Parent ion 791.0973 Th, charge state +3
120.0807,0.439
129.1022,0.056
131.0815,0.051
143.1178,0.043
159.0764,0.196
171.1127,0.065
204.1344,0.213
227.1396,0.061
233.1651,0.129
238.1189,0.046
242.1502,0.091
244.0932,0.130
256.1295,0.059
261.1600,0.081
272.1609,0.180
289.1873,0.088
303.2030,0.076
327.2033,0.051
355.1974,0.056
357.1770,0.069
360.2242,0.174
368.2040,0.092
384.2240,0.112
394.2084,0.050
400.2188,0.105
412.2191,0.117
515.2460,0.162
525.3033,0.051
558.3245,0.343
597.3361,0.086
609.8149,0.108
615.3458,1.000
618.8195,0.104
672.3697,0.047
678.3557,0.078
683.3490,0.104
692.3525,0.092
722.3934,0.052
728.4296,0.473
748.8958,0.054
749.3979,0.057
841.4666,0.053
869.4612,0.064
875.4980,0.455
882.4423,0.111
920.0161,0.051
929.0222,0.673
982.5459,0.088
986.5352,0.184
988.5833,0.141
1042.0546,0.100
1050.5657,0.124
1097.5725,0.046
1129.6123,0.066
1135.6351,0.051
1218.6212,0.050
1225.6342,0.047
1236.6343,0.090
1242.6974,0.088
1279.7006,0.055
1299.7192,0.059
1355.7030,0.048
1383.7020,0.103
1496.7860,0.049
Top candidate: TGLQDPNRPLGSFLFLGPTGVGK, 99%
Modified residues: none
Formula: C108H171N29O31
Monoisotopic mass: 2370.2696 Da
Precursor mass error: +0.2 ppm
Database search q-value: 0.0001
Protein: Chaperone protein ClpB (clpB, A0A857DIZ3)
Location: 592-614
Organism: Dehalobacter restrictus
Peak identities:
120.0807  immonium F
129.1022  y1-H2O
131.0815  a2
143.1178  internal GL-CO
159.0764  b2
171.1127  internal GL
204.1344  y2
233.1651  internal FL-CO
238.1189  internal GPT-H2O
242.1502  internal LQ
244.0932  internal QD
256.1295  internal GPT
261.1600  internal FL
272.1609  b3
303.2030  y3
355.1974  internal PLGS
357.1770  internal LQD
360.2242  y4
368.2040  internal PNR
400.2188  b4
412.2191  internal PTGVG
515.2460  b5
558.3245  y6
597.3361  y7-H2O
609.8149  b12-H2O++
615.3458  y7
618.8195  b12++
683.3490  b13-H2O++
692.3525  b13++
728.4296  y8
748.8958  b14++
749.3979  b14++ 13C
875.4980  y9
882.4423  b8
920.0161  y18-H2O++
929.0222  y18++
986.5352  y19++
988.5833  y10
1042.0546  y20-NH3++
1050.5657  y20++
1218.6212  b12-H2O
1236.6343  b12
1279.7006  y13
1355.7030  a13
1383.7020  b13
1496.7860  b14

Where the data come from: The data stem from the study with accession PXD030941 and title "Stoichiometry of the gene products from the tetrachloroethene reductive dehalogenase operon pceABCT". The sample was obtained from Dehalobacter restrictus. Protein cleavage by trypsin. Tandem mass spectra were obtained on Orbitrap Exploris 480 by means of HCD fragmentation.